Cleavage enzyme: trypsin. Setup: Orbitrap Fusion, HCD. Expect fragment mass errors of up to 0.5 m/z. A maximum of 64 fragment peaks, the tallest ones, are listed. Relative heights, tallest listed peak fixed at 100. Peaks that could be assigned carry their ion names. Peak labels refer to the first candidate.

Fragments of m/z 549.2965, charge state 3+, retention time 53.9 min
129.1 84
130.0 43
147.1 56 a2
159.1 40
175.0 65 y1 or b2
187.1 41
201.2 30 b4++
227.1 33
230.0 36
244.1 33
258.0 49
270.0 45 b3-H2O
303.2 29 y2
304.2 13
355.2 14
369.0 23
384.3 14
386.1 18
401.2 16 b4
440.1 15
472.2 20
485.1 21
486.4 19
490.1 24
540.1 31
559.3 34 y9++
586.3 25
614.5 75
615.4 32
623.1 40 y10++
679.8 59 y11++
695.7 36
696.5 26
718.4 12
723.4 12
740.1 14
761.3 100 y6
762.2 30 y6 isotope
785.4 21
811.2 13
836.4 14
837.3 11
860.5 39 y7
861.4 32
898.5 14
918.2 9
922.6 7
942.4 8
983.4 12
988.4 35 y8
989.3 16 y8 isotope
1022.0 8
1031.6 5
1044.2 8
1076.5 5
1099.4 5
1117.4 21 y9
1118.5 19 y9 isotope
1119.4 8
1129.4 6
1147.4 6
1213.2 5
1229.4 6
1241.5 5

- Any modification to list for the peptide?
  No, nothing to report.

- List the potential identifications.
  SSLLQEQVSELEKR
ID confidence: 99%

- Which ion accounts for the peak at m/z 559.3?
  For m/z 559.3, the assignment is y9++: the last 9 residues (EQVSELEKR), charge 2+.

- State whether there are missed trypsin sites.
  1, on the C-terminal side of K13.